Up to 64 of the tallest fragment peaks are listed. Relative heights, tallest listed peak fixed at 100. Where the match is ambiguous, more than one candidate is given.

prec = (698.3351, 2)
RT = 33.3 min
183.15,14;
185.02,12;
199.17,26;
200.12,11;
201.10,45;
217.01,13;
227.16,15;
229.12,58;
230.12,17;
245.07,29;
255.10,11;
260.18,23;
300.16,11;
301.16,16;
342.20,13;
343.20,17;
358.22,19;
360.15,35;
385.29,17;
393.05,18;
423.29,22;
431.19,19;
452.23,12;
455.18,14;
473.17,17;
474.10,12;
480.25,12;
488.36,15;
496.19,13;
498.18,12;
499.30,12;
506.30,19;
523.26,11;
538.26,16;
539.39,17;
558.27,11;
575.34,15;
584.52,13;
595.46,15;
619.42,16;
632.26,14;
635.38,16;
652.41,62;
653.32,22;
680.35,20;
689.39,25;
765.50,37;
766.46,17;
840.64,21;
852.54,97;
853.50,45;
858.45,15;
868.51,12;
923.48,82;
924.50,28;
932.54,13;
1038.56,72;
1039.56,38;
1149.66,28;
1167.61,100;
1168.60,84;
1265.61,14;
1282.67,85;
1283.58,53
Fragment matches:
  260.18 y2
  423.29 y3
  538.26 y4
  652.41 y5
  765.50 y6
  852.54 y7
  923.48 y8
  1038.56 y9
  1167.61 y10
  584.52 y10++
  1282.67 y11
  229.12 b2
  358.22 b3
  473.17 b4
  858.45 b8
  635.38 y5-NH3
  1265.61 y11-NH3
  455.18 b4-H2O
  201.10 a2
  689.39 p-H2O++
  653.32 y5 isotope
  766.46 y6 isotope
  853.50 y7 isotope
  924.50 y8 isotope
  1039.56 y9 isotope
  1168.60 y10 isotope
  1283.58 y11 isotope
Call: IDEDASINDYLK (0.99)
Mods: none
Theoretical neutral mass: 1394.6565 Da
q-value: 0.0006
Precursor neutral mass: 1394.656 Da

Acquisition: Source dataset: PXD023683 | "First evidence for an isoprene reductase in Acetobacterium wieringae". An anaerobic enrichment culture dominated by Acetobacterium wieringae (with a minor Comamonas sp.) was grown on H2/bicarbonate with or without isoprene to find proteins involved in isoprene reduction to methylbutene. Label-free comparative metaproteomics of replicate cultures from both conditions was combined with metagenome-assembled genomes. Sample details: organism: enrichment culture (Acetobacterium wieringae and Comamonas sp.); material: cells; medium: H2/bicarbonate minimal medium; treatment: isoprene; time: 10 days. Digested with trypsin. The mass spectrometer used was Orbitrap Fusion Lumos, with HCD as the fragmentation method. Fragment masses are of low resolution, good to about 0.5 m/z.